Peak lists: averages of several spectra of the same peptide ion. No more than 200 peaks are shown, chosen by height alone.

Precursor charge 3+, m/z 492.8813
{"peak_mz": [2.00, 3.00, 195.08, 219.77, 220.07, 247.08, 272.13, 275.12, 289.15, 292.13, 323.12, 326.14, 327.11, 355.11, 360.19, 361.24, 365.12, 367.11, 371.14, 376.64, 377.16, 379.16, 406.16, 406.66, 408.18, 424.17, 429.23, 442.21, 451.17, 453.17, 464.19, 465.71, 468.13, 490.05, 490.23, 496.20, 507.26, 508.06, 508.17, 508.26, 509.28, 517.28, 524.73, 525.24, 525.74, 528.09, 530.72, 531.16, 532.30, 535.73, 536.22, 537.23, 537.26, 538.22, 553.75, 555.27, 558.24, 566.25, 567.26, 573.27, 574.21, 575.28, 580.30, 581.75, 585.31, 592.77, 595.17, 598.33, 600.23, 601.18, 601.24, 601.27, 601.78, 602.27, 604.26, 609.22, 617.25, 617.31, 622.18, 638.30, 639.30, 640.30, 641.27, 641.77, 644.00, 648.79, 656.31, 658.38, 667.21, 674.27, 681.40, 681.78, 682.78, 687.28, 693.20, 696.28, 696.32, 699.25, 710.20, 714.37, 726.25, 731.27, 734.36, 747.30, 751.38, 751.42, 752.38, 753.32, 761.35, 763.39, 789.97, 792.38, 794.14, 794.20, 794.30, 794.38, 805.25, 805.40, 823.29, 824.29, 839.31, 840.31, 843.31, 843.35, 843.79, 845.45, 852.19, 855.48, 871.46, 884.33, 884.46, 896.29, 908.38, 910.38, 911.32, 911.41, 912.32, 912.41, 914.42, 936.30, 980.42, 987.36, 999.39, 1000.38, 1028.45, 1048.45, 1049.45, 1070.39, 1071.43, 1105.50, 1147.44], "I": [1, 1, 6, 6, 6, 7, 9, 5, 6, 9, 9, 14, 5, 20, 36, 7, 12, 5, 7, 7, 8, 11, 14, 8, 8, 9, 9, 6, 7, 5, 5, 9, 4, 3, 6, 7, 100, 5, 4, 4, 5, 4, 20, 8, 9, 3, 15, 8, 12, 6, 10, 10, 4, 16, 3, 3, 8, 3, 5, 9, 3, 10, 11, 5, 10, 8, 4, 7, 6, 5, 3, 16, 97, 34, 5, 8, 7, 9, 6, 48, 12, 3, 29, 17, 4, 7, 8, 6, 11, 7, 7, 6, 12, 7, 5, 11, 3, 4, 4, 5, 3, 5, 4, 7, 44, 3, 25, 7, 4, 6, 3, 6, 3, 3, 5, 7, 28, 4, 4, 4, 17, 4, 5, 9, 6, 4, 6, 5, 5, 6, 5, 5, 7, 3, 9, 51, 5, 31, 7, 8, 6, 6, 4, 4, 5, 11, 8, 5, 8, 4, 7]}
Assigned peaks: 247.08 (a(2)) | 272.13 (y(2)-NH3) | 289.15 (y(2)) | 292.13 (internal PGH) | 355.11 (internal GHC(cam)) | 360.19 (y(3)) | 464.19 (internal MFAN) | 490.23 (y(4)-NH3) | 507.26 (y(4)) | 508.26 (y(4) iso1) | 524.73 (y(8)²⁺) | 525.24 (y(8)²⁺ iso1) | 525.74 (y(8)²⁺ iso2) | 601.78 (y(10)²⁺) | 602.27 (y(10)²⁺ iso1) | 638.30 (y(5)) | 639.30 (y(5) iso1) | 640.30 (y(5) iso2) | 681.78 (y(11)²⁺) | 696.28 (internal PGHC(cam)LM) | 726.25 (b(6)) | 734.36 (y(6)-NH3) | 751.38 (y(6)) | 752.38 (y(6) iso1) | 839.31 (b(7)) | 840.31 (b(7) iso1) | 911.41 (y(7)) | 912.41 (y(7) iso1) | 1048.45 (y(8)) | 1049.45 (y(8) iso1) | 1105.50 (y(9))
Ranking:
#1 NC(cam)PGHC(cam)LMFANR [confident, 99%]
Order not shown by the fragments: N11-R12

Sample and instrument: In terms of species, the sample is from Zea mays. Precursor fragmentation: CID.